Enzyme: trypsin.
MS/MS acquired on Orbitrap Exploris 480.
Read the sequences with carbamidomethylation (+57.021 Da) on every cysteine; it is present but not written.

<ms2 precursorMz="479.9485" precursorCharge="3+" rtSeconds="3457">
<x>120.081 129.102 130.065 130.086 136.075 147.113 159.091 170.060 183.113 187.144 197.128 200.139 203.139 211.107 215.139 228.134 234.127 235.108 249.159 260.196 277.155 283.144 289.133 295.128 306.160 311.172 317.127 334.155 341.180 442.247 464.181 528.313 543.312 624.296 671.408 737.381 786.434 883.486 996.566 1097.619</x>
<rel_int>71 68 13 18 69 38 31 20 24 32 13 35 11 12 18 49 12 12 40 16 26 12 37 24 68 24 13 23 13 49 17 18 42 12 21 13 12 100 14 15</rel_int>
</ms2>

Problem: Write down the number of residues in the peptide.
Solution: The peptide is 13 residues long.

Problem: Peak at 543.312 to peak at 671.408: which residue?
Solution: gap=128.096; residue=lysine (K); residue mass=128.095

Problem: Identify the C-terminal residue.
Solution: Lysine, i.e. K.

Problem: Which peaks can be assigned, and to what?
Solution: 147.113 y1, 260.196 y2, 543.312 y5, 671.408 y6, 786.434 y7, 883.486 y8, 442.247 y8²⁺, 996.566 y9, 1097.619 y10, 228.134 b2, 129.102 y1-H2O, 130.086 y1-NH3, 211.107 b2-NH3, 200.139 a2, 341.180 int(PDK), 624.296 int(PDKPGE)

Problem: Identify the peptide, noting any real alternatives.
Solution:
* INLTLPDKPGELK: 99%

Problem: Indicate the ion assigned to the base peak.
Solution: The m/z 883.486 peak is y8, meaning the last 8 residues (PDKPGELK), charge 1+.

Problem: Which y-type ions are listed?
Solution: y1, y2, y5, y6, y7, y8, y9 and y10.

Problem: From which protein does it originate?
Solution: Mg/Co/Ni transporter MgtE with CBS domain (Ferpe_1501, H9UDH7), residues 129 to 141.

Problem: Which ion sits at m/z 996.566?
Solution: m/z 996.566 corresponds to y9, i.e. the last 9 residues (LPDKPGELK), charge 1+.